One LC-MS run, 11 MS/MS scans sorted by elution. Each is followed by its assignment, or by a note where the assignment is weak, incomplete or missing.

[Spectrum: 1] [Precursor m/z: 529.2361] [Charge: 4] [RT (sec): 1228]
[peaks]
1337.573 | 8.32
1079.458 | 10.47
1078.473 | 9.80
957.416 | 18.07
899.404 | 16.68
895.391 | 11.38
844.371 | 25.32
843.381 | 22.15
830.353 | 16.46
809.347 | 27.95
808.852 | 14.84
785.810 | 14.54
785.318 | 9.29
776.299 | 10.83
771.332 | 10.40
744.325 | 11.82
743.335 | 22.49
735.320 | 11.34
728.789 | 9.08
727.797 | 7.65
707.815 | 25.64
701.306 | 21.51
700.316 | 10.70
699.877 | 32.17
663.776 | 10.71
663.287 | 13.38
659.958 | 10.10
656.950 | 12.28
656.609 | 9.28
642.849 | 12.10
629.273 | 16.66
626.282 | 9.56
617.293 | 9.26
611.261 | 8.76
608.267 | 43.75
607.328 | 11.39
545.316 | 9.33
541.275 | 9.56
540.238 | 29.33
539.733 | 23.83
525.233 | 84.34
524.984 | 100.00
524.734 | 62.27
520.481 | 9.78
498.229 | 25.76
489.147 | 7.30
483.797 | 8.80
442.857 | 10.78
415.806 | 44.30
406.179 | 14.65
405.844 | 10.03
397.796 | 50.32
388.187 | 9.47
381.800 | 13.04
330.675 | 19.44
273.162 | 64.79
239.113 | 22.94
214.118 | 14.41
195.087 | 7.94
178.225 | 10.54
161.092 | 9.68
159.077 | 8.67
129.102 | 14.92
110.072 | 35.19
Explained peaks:
545.316 y5
273.162 y5++
330.675 y6++
388.187 y7++
1078.473 y10
539.733 y10++
608.267 y11++
405.844 y11+++
707.815 y13++
743.335 y14++
808.852 y15++
844.371 y16++
239.113 b2
498.229 b5
629.273 b6
700.316 b7
771.332 b8
899.404 b9
727.797 b14++
785.318 b15++
656.609 b19+++
129.102 y1-H2O
663.287 y12-H2O++
663.776 y12-NH3++
611.261 b6-H2O
776.299 b15-H2O++
524.734 p-H2O++++
524.984 p-NH3++++
195.087 int HG
110.072 Imm-H
406.179 y11+++ iso1
525.233 p-NH3++++ iso1
540.238 y10++ iso1
656.950 b19+++ iso1
809.347 y15++ iso1
Candidates: {"HTSTAMAAQHGMDDDGRGQK": "near certain, 99%"}
Backbone bonds with an ion: 12 of 19; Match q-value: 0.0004; Species: Bos taurus; Specificity: one end was not made by the enzyme

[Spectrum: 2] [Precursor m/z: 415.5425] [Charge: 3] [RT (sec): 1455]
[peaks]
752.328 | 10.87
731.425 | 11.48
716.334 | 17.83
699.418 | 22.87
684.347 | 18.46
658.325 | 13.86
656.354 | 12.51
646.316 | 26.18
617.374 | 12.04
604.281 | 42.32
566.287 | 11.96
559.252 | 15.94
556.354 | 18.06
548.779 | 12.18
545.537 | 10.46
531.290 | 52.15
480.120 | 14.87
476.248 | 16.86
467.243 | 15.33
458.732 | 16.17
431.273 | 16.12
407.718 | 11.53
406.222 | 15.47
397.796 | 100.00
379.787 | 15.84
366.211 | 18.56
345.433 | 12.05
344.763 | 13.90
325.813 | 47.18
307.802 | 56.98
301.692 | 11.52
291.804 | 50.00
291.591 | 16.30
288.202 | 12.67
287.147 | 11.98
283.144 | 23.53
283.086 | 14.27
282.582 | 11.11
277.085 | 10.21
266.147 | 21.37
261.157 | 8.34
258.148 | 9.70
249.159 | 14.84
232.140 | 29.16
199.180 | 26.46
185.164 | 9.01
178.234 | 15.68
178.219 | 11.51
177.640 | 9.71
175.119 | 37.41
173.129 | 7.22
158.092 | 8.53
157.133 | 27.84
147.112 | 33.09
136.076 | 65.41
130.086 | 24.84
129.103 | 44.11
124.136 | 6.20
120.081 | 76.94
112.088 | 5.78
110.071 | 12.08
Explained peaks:
147.112 y1
431.273 y3
617.374 y5
731.425 y6
366.211 y6++
467.243 y8++
548.779 y9++
129.103 y1-H2O
130.086 y1-NH3
458.732 y8-NH3++
283.144 a2
112.088 Imm-R-NH3
120.081 Imm-F
136.076 Imm-Y
Candidates: {"FYSDNSVQRK at M+1": "very likely, 90%"}
Backbone bonds with an ion: 6 of 9; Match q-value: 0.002; Species: Mus musculus

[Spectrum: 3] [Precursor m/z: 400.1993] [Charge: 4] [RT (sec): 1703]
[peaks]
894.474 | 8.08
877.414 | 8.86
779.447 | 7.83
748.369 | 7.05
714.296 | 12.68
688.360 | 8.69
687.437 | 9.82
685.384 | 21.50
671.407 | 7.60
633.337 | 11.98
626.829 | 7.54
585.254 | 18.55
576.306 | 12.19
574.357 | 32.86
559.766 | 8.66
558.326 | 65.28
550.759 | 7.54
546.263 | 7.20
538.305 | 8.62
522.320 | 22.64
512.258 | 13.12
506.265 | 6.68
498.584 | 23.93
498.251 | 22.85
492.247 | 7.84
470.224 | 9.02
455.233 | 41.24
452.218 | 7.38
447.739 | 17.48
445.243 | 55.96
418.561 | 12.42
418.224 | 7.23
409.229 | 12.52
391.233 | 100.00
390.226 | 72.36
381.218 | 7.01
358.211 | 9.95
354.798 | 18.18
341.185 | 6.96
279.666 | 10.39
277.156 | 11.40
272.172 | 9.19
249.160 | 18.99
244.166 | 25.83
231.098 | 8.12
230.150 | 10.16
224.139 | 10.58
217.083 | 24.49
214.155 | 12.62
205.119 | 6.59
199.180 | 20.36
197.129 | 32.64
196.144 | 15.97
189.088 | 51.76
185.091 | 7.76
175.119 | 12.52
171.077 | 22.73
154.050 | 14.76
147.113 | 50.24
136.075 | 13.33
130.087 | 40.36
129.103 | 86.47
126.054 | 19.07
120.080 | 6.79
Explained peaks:
147.113 y1
779.447 y6
390.226 y6++
894.474 y7
447.739 y7++
512.258 y8++
576.306 y9++
626.829 y10++
418.224 y10+++
217.083 b2
129.103 y1-H2O
130.087 y1-NH3
381.218 y6-H2O++
189.088 a2
120.080 Imm-F
Candidates: {"SEETKEN(+0.98)ERFTVK": "near certain, 99%"}
Backbone bonds with an ion: 7 of 12; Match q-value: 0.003; Species: Bos taurus

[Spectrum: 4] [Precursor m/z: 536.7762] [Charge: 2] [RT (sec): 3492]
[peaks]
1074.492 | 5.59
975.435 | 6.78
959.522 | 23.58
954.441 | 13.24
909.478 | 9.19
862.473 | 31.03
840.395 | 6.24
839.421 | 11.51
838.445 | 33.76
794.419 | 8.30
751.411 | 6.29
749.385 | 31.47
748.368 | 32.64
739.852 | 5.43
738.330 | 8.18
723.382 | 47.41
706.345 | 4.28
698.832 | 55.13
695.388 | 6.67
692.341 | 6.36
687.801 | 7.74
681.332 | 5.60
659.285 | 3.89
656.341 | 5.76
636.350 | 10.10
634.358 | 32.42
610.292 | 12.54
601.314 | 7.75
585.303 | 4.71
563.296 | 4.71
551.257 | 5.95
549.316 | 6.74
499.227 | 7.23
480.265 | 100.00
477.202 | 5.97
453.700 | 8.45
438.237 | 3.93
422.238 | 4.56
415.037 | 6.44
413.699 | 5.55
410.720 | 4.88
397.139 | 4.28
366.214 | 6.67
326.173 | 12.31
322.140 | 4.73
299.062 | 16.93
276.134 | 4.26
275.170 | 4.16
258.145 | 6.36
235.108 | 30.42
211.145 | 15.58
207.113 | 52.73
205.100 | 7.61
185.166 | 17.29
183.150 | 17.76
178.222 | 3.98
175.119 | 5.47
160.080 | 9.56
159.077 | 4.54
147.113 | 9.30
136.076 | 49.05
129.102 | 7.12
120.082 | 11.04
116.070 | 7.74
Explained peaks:
116.070 y1
366.214 y3
751.411 y7
838.445 y8
909.478 y9
235.108 b2
322.140 b3
211.145 y2-H2O
410.720 y8-H2O++
413.699 b8-H2O++
207.113 a2
136.076 Imm-Y
Candidates: {"YASSANLHLP": "likely, 75%"}

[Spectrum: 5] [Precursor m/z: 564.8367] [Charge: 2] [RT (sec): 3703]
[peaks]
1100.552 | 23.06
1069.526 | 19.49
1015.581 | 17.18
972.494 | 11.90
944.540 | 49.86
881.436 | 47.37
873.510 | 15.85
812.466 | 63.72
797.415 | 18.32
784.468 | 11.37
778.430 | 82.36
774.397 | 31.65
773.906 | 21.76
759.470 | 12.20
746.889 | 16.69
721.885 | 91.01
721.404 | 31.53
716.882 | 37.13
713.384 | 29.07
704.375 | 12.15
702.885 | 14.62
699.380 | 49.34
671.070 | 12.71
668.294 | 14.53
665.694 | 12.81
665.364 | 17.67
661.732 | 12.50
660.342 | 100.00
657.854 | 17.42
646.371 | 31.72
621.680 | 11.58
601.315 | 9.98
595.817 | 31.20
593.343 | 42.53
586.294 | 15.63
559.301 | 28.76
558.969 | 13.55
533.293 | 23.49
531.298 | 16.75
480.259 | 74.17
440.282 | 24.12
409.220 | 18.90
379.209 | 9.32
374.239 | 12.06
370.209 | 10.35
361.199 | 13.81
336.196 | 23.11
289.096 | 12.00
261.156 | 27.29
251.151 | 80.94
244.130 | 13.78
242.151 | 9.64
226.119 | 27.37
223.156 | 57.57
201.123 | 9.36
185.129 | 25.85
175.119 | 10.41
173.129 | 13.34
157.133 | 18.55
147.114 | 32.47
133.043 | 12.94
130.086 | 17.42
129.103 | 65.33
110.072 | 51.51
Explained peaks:
147.114 y1
533.293 y5
646.371 y6
759.470 y7
873.510 y8
944.540 y9
1015.581 y10
185.129 b2
370.209 b4
129.103 y1-H2O
130.086 y1-NH3
157.133 a2
Candidates: {"LAANLIAIDSK": "very likely, 90%"}
Backbone bonds with an ion: 7 of 10; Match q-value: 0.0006; Species: Bos taurus; Specificity: one end was not made by the enzyme

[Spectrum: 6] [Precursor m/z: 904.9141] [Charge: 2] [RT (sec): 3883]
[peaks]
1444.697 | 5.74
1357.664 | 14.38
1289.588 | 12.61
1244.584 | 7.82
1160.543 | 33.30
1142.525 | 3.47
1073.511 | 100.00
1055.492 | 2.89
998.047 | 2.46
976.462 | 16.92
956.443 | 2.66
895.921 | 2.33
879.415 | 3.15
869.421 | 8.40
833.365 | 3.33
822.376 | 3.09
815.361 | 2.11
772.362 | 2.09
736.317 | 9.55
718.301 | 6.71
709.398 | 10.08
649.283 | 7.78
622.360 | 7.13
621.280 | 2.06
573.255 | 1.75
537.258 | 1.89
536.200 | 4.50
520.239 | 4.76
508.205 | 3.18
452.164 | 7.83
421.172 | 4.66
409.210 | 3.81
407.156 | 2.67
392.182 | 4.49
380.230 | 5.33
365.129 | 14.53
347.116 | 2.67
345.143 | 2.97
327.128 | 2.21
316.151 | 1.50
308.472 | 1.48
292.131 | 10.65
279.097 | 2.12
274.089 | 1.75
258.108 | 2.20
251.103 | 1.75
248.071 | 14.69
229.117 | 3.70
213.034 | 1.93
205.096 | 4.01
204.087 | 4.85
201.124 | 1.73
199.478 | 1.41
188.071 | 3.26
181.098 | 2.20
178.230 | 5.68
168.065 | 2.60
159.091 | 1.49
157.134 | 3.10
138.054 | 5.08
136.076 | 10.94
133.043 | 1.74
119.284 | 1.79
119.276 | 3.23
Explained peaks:
205.096 y1
365.129 y2
452.164 y3
822.376 y6
879.415 y7
976.462 y8
1073.511 y9
537.258 y9++
1160.543 y10
1289.588 y11
229.117 b2
392.182 b3
520.239 b4
649.283 b5
736.317 b6
833.365 b7
1244.584 b11
1357.664 b12
1444.697 b13
347.116 y2-H2O
1055.492 y9-H2O
1142.525 y10-H2O
718.301 b6-H2O
815.361 b7-H2O
201.124 a2
248.071 int SC(+57.02)
251.103 int DY-CO
258.108 int QE
279.097 int DY
292.131 int YQ
327.128 int QES-H2O
345.143 int QES
380.230 int PPGK
407.156 int DYQ
421.172 int YQE
508.205 int YQES
536.200 int DYQE
622.360 int PPGKEI
133.043 Imm-C(cam)
136.076 Imm-Y
159.091 Imm-W
Candidates: {"LDYQESPPGKEISC(+57.02)W": "near certain, 99%"}
Backbone bonds with an ion: 12 of 14; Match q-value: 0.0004; Species: Bos taurus; Specificity: one end was not made by the enzyme

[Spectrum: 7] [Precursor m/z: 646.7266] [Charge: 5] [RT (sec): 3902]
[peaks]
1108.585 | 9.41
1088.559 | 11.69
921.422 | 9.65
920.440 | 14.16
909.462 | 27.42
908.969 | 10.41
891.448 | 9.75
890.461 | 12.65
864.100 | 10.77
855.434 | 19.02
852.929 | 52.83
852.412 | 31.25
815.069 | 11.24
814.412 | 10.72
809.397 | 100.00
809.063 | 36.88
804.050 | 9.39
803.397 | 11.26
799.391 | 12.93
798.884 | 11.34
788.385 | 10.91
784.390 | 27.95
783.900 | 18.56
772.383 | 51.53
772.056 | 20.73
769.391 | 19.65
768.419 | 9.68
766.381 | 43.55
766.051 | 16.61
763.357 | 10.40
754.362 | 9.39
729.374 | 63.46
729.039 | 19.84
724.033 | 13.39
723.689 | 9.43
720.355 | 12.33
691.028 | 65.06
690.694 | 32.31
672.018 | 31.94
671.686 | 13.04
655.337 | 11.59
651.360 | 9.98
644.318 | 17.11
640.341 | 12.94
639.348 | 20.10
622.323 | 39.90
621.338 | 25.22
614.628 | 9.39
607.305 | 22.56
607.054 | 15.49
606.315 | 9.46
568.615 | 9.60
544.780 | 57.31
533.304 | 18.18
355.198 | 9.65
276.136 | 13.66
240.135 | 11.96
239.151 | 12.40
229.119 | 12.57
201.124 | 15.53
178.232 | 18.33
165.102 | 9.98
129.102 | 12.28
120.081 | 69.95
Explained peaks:
533.304 y4
655.337 y11++
783.900 y13++
852.412 y14++
568.615 y14+++
908.969 y15++
606.315 y15+++
671.686 y17+++
690.694 y18+++
729.039 y19+++
772.056 y20+++
920.440 y24+++
639.348 b6
129.102 y1-H2O
239.151 b2-H2O
240.135 b2-NH3
621.338 b6-H2O
622.323 b6-NH3
768.419 b7-H2O
769.391 b7-NH3
754.362 b14-NH3++
120.081 Imm-F
672.018 y17+++ iso1
691.028 y18+++ iso1
729.374 y19+++ iso1
Candidates: {"QKPDGIFQEDGPVIHQEMIGGFRDTREK at M+2": "very likely, 90%"}
Backbone bonds with an ion: 11 of 27; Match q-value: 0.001; Species: Bos taurus

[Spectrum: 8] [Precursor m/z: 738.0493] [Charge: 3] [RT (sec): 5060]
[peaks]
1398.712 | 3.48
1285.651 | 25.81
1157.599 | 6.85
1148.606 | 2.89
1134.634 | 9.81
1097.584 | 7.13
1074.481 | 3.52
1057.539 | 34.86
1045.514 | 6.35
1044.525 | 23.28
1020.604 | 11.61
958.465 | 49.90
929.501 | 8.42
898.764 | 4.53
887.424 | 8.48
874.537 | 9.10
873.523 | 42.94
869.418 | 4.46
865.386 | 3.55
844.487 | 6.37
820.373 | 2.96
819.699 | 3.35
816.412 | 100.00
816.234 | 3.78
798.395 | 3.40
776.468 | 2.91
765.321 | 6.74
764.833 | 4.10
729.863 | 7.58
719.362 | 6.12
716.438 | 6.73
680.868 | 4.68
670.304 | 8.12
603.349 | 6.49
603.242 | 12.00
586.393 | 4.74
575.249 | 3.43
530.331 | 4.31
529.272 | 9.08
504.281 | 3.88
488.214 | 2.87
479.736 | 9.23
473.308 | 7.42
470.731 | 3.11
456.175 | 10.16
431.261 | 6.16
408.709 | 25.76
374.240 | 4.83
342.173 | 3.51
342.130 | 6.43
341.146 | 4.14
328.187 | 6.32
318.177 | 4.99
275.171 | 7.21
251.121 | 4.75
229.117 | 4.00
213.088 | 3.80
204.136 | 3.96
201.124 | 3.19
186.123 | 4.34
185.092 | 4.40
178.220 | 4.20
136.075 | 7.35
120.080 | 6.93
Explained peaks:
275.171 y2
374.240 y3
342.173 b3
887.424 b8
729.863 b13++
869.418 b8-H2O
186.123 a2
Candidates: {"VNQKIGSC(+57.02)TQQDVELHVQK at M+1": "toss-up, 40%"}

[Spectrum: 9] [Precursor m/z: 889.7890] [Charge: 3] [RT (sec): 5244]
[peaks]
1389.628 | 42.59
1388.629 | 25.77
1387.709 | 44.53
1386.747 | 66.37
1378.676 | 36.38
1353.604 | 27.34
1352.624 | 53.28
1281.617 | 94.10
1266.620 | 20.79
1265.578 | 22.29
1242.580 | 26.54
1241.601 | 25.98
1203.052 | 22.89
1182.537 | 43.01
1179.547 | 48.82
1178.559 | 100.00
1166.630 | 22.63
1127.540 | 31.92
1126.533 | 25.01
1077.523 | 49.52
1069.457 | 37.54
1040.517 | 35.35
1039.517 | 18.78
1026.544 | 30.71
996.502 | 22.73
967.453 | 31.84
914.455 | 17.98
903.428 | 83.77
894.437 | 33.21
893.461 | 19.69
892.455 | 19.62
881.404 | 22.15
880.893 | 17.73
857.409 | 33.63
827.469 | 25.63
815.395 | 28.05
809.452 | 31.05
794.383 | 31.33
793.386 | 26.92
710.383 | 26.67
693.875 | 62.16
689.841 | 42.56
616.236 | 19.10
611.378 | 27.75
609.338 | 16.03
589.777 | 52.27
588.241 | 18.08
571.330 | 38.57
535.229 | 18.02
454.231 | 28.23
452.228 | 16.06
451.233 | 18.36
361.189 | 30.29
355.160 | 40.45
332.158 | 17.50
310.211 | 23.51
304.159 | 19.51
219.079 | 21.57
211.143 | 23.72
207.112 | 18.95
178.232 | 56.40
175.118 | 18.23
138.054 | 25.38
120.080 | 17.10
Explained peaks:
175.118 y1
571.330 y5
815.395 y7
914.455 y8
1077.523 y9
1386.747 y12
693.875 y12++
1026.544 y18++
616.236 b5
1069.457 b9
535.229 b9++
1182.537 b10
1281.617 b11
1378.676 b12
689.841 b12++
1040.517 b18-NH3++
588.241 a5
310.211 int LVP
454.231 int PLNE
120.080 Imm-F
Candidates: {"DESFHPLNELVPLVYVEDPKGNR": "very likely, 90%"}
Backbone bonds with an ion: 10 of 22; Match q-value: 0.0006; Species: Bos taurus; Specificity: one end was not made by the enzyme

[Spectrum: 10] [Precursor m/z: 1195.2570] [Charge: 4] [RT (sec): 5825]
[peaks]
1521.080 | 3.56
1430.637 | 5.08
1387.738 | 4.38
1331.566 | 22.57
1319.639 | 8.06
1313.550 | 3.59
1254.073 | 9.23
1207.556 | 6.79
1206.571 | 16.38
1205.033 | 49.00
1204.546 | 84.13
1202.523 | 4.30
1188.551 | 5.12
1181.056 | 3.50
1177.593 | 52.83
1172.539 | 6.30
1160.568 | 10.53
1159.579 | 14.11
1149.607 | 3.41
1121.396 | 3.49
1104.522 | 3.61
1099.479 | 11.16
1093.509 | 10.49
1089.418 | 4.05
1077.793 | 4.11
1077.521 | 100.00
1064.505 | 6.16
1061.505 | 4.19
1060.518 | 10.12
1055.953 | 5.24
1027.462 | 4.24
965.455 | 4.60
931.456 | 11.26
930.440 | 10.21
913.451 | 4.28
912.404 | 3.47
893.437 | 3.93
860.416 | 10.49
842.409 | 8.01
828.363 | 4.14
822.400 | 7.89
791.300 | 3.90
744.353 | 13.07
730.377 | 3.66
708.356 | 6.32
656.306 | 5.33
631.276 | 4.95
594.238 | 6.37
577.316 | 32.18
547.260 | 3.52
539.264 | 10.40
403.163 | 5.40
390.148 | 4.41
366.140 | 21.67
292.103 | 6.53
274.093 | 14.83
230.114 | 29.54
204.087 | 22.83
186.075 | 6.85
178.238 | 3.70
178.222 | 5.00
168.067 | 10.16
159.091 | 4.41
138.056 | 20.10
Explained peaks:
230.114 y2
390.148 y3
594.238 y5
403.163 b3
631.276 b5
744.353 b6
930.440 b7
159.091 Imm-W
Candidates: {"DTWVELWPEAEEC(+57.02)QDEENQKQC(+57.02)EDLANFTENM(+15.99)VVFGC(+57.02)PN at M+1": "toss-up, 50%"}

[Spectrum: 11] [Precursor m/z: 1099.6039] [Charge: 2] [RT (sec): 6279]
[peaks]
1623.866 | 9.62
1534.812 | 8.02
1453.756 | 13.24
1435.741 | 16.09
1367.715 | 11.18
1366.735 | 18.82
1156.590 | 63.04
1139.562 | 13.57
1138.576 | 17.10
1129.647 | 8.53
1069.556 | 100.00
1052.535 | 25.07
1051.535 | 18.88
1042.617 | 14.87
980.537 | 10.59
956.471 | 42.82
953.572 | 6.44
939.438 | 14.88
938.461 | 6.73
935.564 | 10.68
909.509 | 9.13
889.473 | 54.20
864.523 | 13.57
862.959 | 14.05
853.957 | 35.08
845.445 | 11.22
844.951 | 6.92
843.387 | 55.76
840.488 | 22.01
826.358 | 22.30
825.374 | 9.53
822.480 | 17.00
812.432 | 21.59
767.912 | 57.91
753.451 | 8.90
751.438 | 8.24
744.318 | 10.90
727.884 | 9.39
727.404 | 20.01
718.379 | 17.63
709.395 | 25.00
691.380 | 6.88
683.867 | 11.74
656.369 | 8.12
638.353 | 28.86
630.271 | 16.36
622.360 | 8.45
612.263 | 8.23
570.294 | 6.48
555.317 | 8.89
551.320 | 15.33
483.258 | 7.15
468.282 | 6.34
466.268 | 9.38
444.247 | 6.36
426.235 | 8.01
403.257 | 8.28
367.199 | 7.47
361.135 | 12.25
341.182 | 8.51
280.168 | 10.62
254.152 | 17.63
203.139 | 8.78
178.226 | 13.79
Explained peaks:
203.139 y2
403.257 y4
1042.617 y11
1129.647 y12
361.135 b4
630.271 b7
744.318 b8
843.387 b9
956.471 b10
1069.556 b11
1156.590 b12
1366.735 b14
1453.756 b15
1623.866 b17
612.263 b7-H2O
825.374 b9-H2O
826.358 b9-NH3
938.461 b10-H2O
939.438 b10-NH3
1051.535 b11-H2O
1052.535 b11-NH3
1138.576 b12-H2O
1139.562 b12-NH3
1435.741 b15-H2O
1534.812 b16-H2O
468.282 int PLSVA
483.258 int PTANV
Candidates: {"SGESPTANVLLSPLSVATALSAL": "near certain, 99%"}
Backbone bonds with an ion: 12 of 22; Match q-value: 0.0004; Species: Bos taurus; Specificity: one end was not made by the enzyme

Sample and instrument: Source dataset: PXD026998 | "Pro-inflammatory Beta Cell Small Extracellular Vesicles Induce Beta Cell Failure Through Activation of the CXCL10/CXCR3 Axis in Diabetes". Organism(s): Mus musculus. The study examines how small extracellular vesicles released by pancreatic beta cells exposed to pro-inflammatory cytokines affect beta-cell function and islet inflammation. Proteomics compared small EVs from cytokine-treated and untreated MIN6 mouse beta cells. Recorded for this sample: strain: MIN6; material: small extracellular vesicles from beta cells; treatment: pro-inflammatory cytokines. Cleavage enzyme: trypsin. The instrument in this experiment was Orbitrap Fusion Lumos; ions were fragmented by HCD.